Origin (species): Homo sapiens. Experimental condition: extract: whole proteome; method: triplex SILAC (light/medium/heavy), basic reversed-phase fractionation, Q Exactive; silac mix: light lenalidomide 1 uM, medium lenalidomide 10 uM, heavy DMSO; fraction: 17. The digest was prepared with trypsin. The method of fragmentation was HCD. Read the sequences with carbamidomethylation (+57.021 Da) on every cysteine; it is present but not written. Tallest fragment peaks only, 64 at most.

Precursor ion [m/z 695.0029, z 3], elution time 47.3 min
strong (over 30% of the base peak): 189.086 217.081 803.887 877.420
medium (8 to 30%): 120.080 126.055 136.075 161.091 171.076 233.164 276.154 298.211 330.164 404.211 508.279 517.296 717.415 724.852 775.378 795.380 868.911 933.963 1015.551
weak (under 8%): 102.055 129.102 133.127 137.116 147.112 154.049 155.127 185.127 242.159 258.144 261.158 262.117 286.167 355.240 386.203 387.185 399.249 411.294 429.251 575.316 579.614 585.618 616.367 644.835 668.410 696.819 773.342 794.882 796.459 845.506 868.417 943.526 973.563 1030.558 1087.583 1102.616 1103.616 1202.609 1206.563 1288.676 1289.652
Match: SEIFGTCGEEQKTVLQEK (0.99)
Calculated monoisotopic mass: 2081.9939 Da
Precursor mass error: -3.4 ppm
Matched intensity: 72%
Bond coverage: 15 of 17
Protein: Microtubule-actin cross-linking factor 1, isoforms 6/7 (MACF1, O94854)
Protein positions: 1863-1880
Taxon: Homo sapiens
Precursor neutral mass: 2081.987 Da
Stretches of unproven order: S1-E2, G8-E9
Matched peaks: 102.06 is immonium E | 120.08 is immonium F | 129.10 is y(1)-H2O | 147.11 is y(1) | 189.09 is a(2) | 217.08 is b(2) | 233.16 is internal-IF-CO | 258.14 is y(2)-H2O | 261.16 is internal-IF | 276.15 is y(2) | 330.16 is b(3) | 386.20 is y(3)-H2O | 387.19 is y(3)-NH3 | 404.21 is y(3) | 517.30 is y(4) | 616.37 is y(5) | 644.84 is y(11)++ | 717.42 is y(6) | 724.85 is y(12)++ | 775.38 is y(13)++ | 794.88 is y(14)-H2O++ | 795.38 is y(14)-NH3++ | 803.89 is y(14)++ | 845.51 is y(7) | 868.42 is y(15)-H2O++ | 868.91 is y(15)-NH3++ | 877.42 is y(15)++ | 933.96 is y(16)++ | 973.56 is y(8) | 1102.62 is y(9) | 1103.62 is y(9) 13C | 1288.68 is y(11)